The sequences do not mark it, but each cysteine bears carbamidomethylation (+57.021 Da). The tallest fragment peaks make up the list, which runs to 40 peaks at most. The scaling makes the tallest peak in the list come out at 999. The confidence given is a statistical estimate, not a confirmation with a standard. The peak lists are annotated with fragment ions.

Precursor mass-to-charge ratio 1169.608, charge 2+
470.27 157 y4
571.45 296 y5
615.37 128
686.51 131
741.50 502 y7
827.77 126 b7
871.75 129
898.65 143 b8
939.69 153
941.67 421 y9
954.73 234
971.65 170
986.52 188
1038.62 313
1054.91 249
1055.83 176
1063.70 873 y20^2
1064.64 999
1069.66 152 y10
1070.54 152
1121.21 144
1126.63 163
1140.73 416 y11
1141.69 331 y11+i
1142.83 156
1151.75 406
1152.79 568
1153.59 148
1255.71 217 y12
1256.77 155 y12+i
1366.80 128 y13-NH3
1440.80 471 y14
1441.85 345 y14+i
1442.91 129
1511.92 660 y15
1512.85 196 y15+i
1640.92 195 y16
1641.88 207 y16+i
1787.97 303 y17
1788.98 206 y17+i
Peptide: VLPLQFEAGQDAQSLGLTGHEK
Conf.: 99%
Formula: C103H164N28O34
Calculated mass: 2337.1965 Da
Bond coverage: 12 of 21
Source protein: Aconitate hydratase (acnA, Q1DCK3)
Location: 828-849
Species: Myxococcus xanthus
Cleavage: one end was not made by the enzyme

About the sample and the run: The sample originates from Myxococcus xanthus DK 1622. Proteomics of Myxococcus xanthus colony boundaries formed between wild-type DK1622 and the incompatible immunity mutant ΔMXAN_0049 on agar plates. Cells from the boundary zone are compared with cells from non-boundary interaction zones (DK1622 against DK1622 and ΔMXAN_0049 against ΔMXAN_0049), with three biological replicates each. The sample: strain: DK1622; material: colony cells from interaction zone; medium: CTT agar (1.5%); pairing: wild type with wild type (non-boundary); genotype: wild type. The proteins underwent trypsin digestion. Tandem mass spectra were obtained on LTQ Orbitrap Velos by means of CID fragmentation. Low-resolution MS/MS; allow 0.5 m/z on fragment masses.